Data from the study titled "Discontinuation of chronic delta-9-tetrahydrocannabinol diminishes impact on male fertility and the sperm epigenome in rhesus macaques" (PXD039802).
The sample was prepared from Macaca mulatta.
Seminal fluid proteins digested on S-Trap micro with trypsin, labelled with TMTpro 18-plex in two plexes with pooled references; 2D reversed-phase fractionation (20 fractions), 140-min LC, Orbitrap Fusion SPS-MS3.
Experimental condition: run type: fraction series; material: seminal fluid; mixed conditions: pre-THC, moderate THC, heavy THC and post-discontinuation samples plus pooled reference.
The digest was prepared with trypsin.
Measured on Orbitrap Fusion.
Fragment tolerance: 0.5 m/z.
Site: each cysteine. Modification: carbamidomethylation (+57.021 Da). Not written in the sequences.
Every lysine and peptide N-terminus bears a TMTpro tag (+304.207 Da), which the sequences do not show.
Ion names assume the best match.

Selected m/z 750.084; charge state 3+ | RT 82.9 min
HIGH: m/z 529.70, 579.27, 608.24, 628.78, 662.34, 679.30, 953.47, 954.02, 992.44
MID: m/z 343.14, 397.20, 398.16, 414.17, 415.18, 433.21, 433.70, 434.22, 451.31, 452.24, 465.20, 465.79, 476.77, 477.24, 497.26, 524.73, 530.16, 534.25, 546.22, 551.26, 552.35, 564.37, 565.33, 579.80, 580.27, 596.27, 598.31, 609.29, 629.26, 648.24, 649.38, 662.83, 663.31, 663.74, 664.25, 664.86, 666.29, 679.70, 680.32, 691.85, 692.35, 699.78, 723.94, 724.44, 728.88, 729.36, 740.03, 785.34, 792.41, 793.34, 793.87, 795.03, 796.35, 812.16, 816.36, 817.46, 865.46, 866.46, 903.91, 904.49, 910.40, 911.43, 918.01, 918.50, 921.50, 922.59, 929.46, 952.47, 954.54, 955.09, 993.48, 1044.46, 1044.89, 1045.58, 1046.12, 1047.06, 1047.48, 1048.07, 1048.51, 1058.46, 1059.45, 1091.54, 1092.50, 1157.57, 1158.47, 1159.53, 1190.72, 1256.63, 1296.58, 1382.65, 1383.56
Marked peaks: b3 (662.34) | y6 (608.24) | y7 (679.30) | y10 (992.44) | b8++ (579.27) | y16+++ or b7++ (529.70) | b9++ (628.78) | b16++ (953.47) | y9 (921.50) | y11 (1091.54) | y4-NH3 or y8++ (397.20) | y8 (792.41) | y5 (551.26) | b7 (1058.46) | y10 isotope (993.48) | b6 (929.46) | y6 isotope (609.29) | y4 (414.17) | y11 isotope (1092.50) | b15++ (918.01) | y9 isotope (922.59) | b11++ (728.88) | b5 (816.36) | b8 (1157.57) | y8 isotope (793.34) | b8 isotope (1158.47) | b2 (534.25) | b10++ (664.86) | y3 (343.14) | b6-H2O (911.43) | y11++ (546.22) | y5 isotope (552.35) | y16++ (793.87) | b9 (1256.63) | b7 isotope (1059.45) | y9-NH3 (904.49) | y12 (1190.72) | b5 isotope (817.46) | y12++ (596.27)
Potential peptides:
* TQQPGLEVVAEIAGHAPAR - high
Modifications: only the fixed ones
Cleavages seen: 14 of 18
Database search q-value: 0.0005
Protein's organism: Macaca mulatta